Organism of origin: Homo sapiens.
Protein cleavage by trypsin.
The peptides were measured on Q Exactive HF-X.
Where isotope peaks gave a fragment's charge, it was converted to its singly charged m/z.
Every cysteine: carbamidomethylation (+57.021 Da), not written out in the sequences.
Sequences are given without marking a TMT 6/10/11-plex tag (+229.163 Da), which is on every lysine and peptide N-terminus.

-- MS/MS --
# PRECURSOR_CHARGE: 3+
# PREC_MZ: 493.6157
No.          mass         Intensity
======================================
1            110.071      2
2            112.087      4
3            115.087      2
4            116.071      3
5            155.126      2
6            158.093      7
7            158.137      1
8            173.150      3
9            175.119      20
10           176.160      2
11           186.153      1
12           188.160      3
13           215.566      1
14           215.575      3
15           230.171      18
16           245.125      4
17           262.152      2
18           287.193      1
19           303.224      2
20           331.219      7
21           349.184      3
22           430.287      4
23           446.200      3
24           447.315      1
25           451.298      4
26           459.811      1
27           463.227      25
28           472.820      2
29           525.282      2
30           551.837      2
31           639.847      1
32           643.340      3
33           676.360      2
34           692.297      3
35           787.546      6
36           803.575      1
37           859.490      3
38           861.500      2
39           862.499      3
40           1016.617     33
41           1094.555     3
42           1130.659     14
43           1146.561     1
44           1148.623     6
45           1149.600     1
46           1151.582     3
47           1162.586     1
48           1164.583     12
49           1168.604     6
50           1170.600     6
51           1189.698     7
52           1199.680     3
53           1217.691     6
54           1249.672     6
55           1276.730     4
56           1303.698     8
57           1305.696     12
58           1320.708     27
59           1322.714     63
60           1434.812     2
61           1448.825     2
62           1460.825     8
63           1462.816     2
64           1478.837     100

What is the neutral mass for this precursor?
1477.825 Da, where the mass equals 3 times (m/z − 1.00728).

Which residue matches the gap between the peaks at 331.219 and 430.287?
The gap is 99.068, which matches valine (V), residue mass 99.068.

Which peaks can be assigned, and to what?
175.12 -> y1 | 262.15 -> y2 | 349.18 -> y3 | 463.23 -> y4 | 692.30 -> y6 | 525.28 -> y7++ | 1148.62 -> y8 | 331.22 -> b1 | 430.29 -> b2 | 787.55 -> b3 | 451.30 -> b4++ | 1016.62 -> b5 | 1130.66 -> b6 | 1217.69 -> b7 | 158.09 -> y1-NH3 | 245.13 -> y2-NH3 | 446.20 -> y4-NH3 | 1199.68 -> b7-H2O | 303.22 -> a1 | 1189.70 -> a7 | 1478.84 -> parent | 112.09 -> imm R-NH3 | 230.17 -> cleaved tag

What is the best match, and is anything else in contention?
TVKNDNSSR
Match confidence: firm
Close rivals: none in contention

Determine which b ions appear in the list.
b1, b2, b3, b4, b5, b6 and b7.